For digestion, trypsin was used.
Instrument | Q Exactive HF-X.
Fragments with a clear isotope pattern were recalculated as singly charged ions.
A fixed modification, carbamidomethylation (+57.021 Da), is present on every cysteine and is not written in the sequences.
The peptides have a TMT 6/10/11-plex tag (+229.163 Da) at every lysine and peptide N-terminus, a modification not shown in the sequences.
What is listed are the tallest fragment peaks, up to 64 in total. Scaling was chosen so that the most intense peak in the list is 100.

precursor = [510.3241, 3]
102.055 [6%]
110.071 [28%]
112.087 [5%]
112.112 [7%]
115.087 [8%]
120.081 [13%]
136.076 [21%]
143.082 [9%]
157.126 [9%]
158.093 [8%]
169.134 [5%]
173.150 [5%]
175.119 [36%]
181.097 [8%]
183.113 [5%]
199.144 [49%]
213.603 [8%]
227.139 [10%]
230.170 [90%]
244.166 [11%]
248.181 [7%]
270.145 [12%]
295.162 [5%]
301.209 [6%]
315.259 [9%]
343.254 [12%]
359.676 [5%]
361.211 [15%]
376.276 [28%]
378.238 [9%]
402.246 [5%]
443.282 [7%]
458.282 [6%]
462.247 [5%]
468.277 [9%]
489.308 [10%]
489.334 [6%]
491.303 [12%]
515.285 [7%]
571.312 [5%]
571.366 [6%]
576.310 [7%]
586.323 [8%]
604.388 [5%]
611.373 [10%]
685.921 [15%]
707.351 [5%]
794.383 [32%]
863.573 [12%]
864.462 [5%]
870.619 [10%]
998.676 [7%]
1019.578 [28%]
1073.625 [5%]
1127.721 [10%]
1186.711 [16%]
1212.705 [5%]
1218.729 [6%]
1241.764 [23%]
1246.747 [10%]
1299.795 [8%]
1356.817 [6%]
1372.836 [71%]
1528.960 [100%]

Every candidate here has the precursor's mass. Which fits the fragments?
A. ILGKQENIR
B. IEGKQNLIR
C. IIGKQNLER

Pick A, ILGKQENIR. The b and y ions that match come to 9 for A, 4 for B and 6 for C.

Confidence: 0.98
Peak identities: 1528.960 = prec; 230.170 = intact tag; 175.119 = y1; 1241.764 = b7; 1186.711 = y8; 343.254 = b1; 1127.721 = b6; 870.619 = b4; 315.259 = a1; 158.093 = y1-NH3; 998.676 = b5; 102.055 = Imm-E; 112.087 = Imm-R-NH3; 1073.625 = y7; 402.246 = y3